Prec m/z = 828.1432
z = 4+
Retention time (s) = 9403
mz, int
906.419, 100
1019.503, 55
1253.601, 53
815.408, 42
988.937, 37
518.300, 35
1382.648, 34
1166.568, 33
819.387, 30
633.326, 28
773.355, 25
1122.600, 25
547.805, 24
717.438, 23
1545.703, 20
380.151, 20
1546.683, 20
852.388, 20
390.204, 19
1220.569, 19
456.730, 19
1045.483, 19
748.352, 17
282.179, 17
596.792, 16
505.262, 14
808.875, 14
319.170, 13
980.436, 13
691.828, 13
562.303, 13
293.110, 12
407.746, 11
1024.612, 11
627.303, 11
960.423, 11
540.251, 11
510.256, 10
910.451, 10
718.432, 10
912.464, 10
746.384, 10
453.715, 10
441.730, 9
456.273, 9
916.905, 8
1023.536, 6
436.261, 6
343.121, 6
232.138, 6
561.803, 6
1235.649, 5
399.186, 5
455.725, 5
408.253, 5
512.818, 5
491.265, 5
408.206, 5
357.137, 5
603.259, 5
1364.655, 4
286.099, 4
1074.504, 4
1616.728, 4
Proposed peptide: VLS(ph)PLRS(ph)PPLIGSESAYESFLSADDKASGR
Estimated confidence: 0.99
Modified residues: phosphorylation on S3 and phosphorylation on S7 | Monoisotopic mass: 3308.5367 Da | Mass error: +2.1 ppm | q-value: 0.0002 | Residues the ladder does not order: V1-S3, P4-R6, S7-L10, G29-R30
Marked peaks:
232.138,y2
282.179,b3-H3PO4
293.110,internal YE
319.170,y3
380.151,b3
390.204,y4
408.206,b7-H3PO4 2+
453.715,y9 2+
456.730,b8-H3PO4 2+
505.262,b9-H3PO4 2+
510.256,y10 2+
518.300,y5
561.803,b10-H3PO4 2+
627.303,y12 2+
633.326,y6
691.828,y13 2+
746.384,b6
748.352,y7
773.355,y14 2+
808.875,y15 2+
815.408,b7-H3PO4
819.387,y8
852.388,y16 2+
906.419,y9
912.464,b8-H3PO4
916.905,y17 2+
960.423,y18 2+
988.937,y19 2+
1019.503,y10
1045.483,y20 2+
1122.600,b10-H3PO4
1166.568,y11
1220.569,b10
1253.601,y12
1382.648,y13
1545.703,y14
1616.728,y15

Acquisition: Organisms in this study: Macaca mulatta and Rattus norvegicus. The sample: material: dorsolateral prefrontal cortex; time: 25.3 years of age; age group: aged; extract: heat-stable fraction, TiO2 phosphopeptide enrichment. Peptides were produced with trypsin as the protease. MS instrument: Q Exactive.